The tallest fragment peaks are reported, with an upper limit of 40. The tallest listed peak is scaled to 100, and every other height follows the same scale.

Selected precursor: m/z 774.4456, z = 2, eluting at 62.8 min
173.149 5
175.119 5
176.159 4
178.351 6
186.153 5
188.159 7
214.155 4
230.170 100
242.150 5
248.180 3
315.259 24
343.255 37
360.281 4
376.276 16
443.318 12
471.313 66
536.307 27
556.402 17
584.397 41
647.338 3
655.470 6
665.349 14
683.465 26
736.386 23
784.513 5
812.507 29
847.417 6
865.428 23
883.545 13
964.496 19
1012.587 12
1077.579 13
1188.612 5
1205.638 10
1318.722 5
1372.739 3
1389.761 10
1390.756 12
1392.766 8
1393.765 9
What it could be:
1) [+229.1629]-LQLVEAEC[+57.0215]K[+229.1629] | 0.99
Mods: a TMT 6/10/11-plex tag on the N-terminus, carbamidomethylation on C8 and a TMT 6/10/11-plex tag on K9; Bonds covered: 8 of 8; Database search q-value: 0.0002; Residues whose order the peaks leave open: none
Labelled peaks: 214.16 -> internal-QL-CO | 230.17 -> cleaved tag | 242.15 -> internal-QL | 315.26 -> a1+ | 343.26 -> b1+ | 376.28 -> y1+ | 443.32 -> a2+ | 471.31 -> b2+ | 536.31 -> y2+ | 556.40 -> a3+ | 584.40 -> b3+ | 647.34 -> y3-H2O+ | 655.47 -> a4+ | 665.35 -> y3+ | 683.47 -> b4+ | 736.39 -> y4+ | 784.51 -> a5+ | 812.51 -> b5+ | 847.42 -> y5-H2O+ | 865.43 -> y5+ | 883.55 -> b6+ | 964.50 -> y6+ | 1012.59 -> b7+ | 1077.58 -> y7+ | 1188.61 -> y8-NH3+ | 1205.64 -> y8+

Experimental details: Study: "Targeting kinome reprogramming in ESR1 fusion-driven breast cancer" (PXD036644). Organisms in this study: Homo sapiens and Mus musculus. Cryo-pulverized tumors lysed in 8M urea, LysC/trypsin digested, TMT11 labelled, high-pH RP fractionated (96 to 25 fractions); Fe-NTA phosphopeptide enrichment; Easy-nLC 1200 with Orbitrap Fusion Lumos, HCD. Sample details: material: patient-derived xenograft tumor; clinical group: ER-positive breast cancer; fraction: 04. The sample was digested using trypsin. Fragmentation = HCD.